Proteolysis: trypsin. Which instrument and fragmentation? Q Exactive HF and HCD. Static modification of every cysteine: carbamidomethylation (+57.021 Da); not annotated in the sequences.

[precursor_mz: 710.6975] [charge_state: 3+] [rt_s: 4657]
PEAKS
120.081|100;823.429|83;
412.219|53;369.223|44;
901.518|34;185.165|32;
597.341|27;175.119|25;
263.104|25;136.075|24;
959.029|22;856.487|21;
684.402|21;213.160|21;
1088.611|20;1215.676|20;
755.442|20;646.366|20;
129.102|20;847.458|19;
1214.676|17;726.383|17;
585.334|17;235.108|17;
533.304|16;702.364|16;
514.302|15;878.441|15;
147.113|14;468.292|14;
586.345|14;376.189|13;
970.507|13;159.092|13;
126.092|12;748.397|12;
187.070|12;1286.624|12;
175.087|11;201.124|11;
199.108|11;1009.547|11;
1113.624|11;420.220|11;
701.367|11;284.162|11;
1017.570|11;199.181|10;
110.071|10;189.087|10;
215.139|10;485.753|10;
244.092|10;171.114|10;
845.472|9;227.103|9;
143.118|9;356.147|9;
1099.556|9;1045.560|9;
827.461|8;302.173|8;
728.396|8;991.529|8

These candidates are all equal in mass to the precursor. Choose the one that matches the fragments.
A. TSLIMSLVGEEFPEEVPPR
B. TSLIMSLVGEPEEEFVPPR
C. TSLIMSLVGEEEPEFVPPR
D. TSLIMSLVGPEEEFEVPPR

A: TSLIMSLVGEEFPEEVPPR. How many b and y ions does each candidate match? 13 for A, 7 for B, 9 for C and 7 for D.

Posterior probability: 99%
Fragment annotation: 120.081 -> immonium F; 823.429 -> y7; 412.219 -> y7(2+); 369.223 -> y3; 597.341 -> y5; 175.119 -> y1; 726.383 -> y6; 468.292 -> y4; 970.507 -> y8; 284.162 -> b3-H2O; 189.087 -> b2; 485.753 -> y8(2+); 845.472 -> b8; 356.147 -> int. PEE; 1099.556 -> y9; 827.461 -> b8-H2O; 302.173 -> b3; 728.396 -> b7-H2O